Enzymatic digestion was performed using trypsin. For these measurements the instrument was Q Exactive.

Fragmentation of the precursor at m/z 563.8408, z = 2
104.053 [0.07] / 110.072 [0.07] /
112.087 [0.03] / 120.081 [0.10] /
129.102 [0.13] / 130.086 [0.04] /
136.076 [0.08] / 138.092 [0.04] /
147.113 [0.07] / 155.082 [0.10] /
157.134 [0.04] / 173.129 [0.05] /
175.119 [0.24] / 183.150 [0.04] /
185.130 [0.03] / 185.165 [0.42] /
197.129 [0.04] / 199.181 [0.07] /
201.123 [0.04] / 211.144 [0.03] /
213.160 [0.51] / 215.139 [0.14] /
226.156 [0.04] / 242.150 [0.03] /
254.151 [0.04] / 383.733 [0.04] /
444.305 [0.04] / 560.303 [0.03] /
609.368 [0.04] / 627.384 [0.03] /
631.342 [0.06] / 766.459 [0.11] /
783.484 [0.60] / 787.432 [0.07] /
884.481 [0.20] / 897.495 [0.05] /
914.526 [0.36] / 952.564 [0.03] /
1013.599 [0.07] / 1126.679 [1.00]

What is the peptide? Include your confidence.
IVMPIELRR, probability 0.99

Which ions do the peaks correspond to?
y1 175.119 | y3 444.305 | y6 783.484 | y7 914.526 | y8 1013.599 | b2 213.160 | b8 952.564 | y6-NH3 766.459 | y6-NH3++ 383.733 | y7-NH3 897.495 | a2 185.165 | precursor 1126.679 | int PI-CO 183.150 | int PI 211.144 | int PIELR 609.368 | imm(M) 104.053 | imm(R-NH3) 112.087